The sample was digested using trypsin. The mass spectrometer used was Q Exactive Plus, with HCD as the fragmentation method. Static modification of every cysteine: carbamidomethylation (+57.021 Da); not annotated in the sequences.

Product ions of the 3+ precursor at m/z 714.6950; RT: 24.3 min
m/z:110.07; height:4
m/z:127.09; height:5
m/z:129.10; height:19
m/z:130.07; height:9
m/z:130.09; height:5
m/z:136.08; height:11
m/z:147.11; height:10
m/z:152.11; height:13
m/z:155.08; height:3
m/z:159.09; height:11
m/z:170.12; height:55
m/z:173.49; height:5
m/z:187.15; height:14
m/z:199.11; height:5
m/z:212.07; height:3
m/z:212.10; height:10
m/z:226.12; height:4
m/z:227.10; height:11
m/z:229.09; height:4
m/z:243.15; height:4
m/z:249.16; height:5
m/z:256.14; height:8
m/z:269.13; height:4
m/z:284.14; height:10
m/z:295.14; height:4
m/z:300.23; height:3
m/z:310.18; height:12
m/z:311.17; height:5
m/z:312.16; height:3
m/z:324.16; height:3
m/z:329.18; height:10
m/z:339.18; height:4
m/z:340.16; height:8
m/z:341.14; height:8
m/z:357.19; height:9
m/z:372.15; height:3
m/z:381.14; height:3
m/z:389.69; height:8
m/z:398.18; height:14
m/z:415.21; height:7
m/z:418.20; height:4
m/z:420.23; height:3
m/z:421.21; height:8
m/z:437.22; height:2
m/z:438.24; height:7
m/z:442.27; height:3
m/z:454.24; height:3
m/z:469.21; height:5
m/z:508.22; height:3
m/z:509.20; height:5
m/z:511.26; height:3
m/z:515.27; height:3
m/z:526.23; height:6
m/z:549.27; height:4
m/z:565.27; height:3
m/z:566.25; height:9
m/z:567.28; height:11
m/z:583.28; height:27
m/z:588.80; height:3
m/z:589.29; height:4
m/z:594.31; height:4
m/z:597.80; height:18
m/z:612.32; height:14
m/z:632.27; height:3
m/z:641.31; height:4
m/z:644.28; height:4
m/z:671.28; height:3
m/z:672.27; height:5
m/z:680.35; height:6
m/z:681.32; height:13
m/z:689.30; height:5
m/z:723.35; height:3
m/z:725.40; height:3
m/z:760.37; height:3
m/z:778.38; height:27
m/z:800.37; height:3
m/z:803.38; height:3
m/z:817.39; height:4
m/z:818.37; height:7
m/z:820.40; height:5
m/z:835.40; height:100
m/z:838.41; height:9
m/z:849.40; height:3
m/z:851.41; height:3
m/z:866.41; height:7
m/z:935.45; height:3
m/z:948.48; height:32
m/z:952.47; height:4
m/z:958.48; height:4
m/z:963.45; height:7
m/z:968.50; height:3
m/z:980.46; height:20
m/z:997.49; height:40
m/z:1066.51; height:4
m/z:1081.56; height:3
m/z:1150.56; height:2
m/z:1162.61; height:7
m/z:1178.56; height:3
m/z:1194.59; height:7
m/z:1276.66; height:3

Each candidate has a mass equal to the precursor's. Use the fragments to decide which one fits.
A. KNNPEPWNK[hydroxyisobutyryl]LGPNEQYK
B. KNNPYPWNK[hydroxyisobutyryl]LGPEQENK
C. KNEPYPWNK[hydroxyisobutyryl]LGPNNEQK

A
Matched b and y ions: 22 for A, 5 for B and 2 for C.

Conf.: very likely
Fragment assignments:
mz,ion
127.09,internal-GP-CO
129.10,y1-H2O
130.09,y1-NH3
136.08,Imm-Y
147.11,y1
155.08,internal-GP
159.09,Imm-W
199.11,internal-PE-CO
212.10,internal-NP
226.12,b2-NH3
227.10,internal-PE
229.09,internal-NN
243.15,b2
269.13,internal-GPN
284.14,y4++
310.18,y2
324.16,internal-PEP
329.18,internal-NK[hydroxyisobutyryl]
339.18,b3-H2O
340.16,b3-NH3
341.14,internal-NPE
357.19,b3
372.15,internal-NEQ
389.69,y6++
418.20,y7++
420.23,y3-H2O
421.21,y3-NH3
437.22,b4-NH3
438.24,y3
442.27,internal-NK[hydroxyisobutyryl]L
454.24,b4
469.21,internal-PNEQ
515.27,internal-WNK[hydroxyisobutyryl]
549.27,y4-H2O
565.27,b5-H2O
566.25,b5-NH3
567.28,y4
583.28,b5
588.80,b9-H2O++
589.29,b9-NH3++
597.80,b9++
612.32,internal-PWNK[hydroxyisobutyryl]
632.27,internal-PNEQY
680.35,b6
681.32,y5
723.35,y11-NH3++
725.40,internal-PWNK[hydroxyisobutyryl]L
760.37,y6-H2O
778.38,y6
817.39,y7-H2O
818.37,y7-NH3
835.40,y7
838.41,internal-PEPWNK[hydroxyisobutyryl]
849.40,b7-NH3
866.41,b7
948.48,y8
952.47,a8
963.45,b8-NH3
980.46,b8
1162.61,y9
1194.59,b9
1276.66,y10